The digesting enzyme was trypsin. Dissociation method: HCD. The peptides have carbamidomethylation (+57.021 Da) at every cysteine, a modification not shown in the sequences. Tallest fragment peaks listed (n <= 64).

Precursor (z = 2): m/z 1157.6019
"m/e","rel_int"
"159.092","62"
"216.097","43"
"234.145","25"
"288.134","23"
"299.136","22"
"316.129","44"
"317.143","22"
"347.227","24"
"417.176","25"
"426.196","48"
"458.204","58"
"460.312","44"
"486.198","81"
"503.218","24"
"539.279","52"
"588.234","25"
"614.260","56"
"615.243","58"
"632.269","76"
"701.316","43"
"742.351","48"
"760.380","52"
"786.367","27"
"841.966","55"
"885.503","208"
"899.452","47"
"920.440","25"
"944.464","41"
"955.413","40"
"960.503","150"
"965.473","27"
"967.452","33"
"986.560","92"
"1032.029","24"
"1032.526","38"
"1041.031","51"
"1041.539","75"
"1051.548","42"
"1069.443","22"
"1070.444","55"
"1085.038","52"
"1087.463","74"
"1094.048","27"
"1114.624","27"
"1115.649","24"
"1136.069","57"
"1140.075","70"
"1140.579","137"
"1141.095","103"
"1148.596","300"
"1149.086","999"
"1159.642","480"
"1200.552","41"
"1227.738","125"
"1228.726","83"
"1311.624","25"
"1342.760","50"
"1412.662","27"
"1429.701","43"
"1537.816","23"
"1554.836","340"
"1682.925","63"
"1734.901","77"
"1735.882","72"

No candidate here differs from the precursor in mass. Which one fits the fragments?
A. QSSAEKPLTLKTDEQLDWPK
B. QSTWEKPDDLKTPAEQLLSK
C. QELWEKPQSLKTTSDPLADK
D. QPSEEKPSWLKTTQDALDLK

It's B: QSTWEKPDDLKTPAEQLLSK. Matched b and y ions: 2 for A, 18 for B, 0 for C and 0 for D.

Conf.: near certain, 99%
Fragment assignments: 1149.086 = prec-NH3 2+ | 1554.836 = y14 | 1148.596 = prec-H2O 2+ | 885.503 = y8 | 1227.738 = y11 | 986.560 = y9 | 486.198 = b4-NH3 | 632.269 = b5 | 1041.539 = y18-NH3 2+ | 1087.463 = b9 | 1682.925 = y15 | 159.092 = imm(W) | 615.243 = b5-NH3 | 614.260 = b5-H2O | 841.966 = y15 2+ | 1070.444 = b9-NH3 | 1085.038 = y19-NH3 2+ | 539.279 = int PAEQL | 1041.031 = b18 2+ | 1342.760 = y12 | 426.196 = int PAEQ | 742.351 = b6-H2O | 460.312 = y4 | 316.129 = int WE | 1429.701 = b12 | 216.097 = b2 | 1200.552 = b10 | 955.413 = b8-NH3 | 1032.526 = b18-NH3 2+ | 1412.662 = b12-NH3 | 234.145 = y2 | 417.176 = int TWE | 1311.624 = b11-NH3 | 1032.029 = b18-H2O 2+ | 347.227 = y3 | 503.218 = b4 | 1537.816 = y14-NH3 | 288.134 = int TW | 299.136 = b3-H2O | 317.143 = b3 | 1069.443 = b9-H2O